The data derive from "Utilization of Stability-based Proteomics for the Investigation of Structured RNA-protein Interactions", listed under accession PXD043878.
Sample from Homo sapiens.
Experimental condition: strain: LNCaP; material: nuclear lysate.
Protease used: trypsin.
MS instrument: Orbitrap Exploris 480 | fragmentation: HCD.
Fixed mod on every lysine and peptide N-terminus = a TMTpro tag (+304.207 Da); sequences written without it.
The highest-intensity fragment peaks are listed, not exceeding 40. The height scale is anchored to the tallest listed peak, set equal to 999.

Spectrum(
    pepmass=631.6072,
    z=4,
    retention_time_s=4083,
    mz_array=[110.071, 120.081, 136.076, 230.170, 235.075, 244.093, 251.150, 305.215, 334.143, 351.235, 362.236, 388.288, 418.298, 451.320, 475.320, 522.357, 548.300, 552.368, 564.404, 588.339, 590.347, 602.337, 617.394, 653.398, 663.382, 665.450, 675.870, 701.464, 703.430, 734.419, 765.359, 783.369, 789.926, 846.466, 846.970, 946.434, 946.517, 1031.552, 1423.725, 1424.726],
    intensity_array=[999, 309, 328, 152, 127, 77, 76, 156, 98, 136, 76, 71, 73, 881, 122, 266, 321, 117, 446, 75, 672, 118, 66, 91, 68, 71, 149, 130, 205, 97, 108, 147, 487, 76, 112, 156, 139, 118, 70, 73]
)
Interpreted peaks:
y1 +K: 451.320
y2 +L: 564.404
y3 +H: 701.464
y3^2+: 351.235
b3 +AGD: 548.300
b9^2+: 602.337
b10^2+ +F: 675.870
b12^2+ +LD: 789.926
b13^2+ +L: 846.466
HL internal: 251.150
Imm-H: 110.071
Imm-F: 120.081
intact tag: 305.215
b13^2+ iso1: 846.970
Peptide matches: {"AGDLRDTGIFLDLMHLK": "99%"}
Mods: only the fixed ones
Chemical formula: C101[13C]14H189N25[15N]4O31S
Calculated mass: 2522.4176 Da
Precursor error: -7.1 ppm